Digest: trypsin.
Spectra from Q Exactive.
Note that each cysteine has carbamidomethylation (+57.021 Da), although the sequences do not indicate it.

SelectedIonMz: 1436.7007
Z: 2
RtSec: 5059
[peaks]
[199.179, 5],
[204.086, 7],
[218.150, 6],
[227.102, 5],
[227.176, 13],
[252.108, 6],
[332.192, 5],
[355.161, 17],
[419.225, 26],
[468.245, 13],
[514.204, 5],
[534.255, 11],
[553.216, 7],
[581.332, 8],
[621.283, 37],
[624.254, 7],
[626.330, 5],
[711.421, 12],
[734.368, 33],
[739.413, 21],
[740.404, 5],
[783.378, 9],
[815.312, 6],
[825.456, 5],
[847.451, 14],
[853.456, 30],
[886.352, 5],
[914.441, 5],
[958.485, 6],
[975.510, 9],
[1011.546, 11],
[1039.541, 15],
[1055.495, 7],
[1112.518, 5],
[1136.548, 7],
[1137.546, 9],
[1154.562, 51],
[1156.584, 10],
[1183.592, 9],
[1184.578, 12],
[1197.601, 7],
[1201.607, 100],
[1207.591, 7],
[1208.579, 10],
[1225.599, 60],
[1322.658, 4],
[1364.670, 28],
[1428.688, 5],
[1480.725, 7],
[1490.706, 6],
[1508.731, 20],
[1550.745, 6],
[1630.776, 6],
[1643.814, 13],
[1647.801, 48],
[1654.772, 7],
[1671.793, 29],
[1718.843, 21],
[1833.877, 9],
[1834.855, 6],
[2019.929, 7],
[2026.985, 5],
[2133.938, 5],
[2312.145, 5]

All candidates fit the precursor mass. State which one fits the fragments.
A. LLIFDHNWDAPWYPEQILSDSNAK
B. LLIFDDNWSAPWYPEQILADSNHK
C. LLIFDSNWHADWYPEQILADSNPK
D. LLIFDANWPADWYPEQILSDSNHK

Option A. For the b and y ions, the match counts are 24 for A, 3 for B, 2 for C and 1 for D.

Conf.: 99%
Labelled peaks: 199.179: a2, 218.150: y2, 227.102: internal-PE, 227.176: b2, 252.108: internal-HN, 332.192: y3, 355.161: internal-PEQ, 419.225: y4, 468.245: internal-PEQI, 514.204: internal-FDHN, 534.255: y5, 553.216: internal-DHNW, 581.332: internal-PEQIL, 621.283: y6, 711.421: a6, 734.368: y7, 739.413: b6, 825.456: a7, 847.451: y8, 853.456: b7, 958.485: y9-17, 975.510: y9, 1011.546: a8, 1039.541: b8, 1136.548: b9-18, 1137.546: b9-17, 1154.562: b9, 1183.592: y11-18, 1184.578: y11-17, 1197.601: a10, 1201.607: y11, 1207.591: b10-18, 1208.579: b10-17, 1225.599: b10, 1322.658: b11, 1364.670: y12, 1508.731: b12, 1550.745: y13, 1630.776: y14-17, 1647.801: y14, 1654.772: b13-17, 1671.793: b13, 1718.843: y15, 1833.877: y16, 2019.929: y17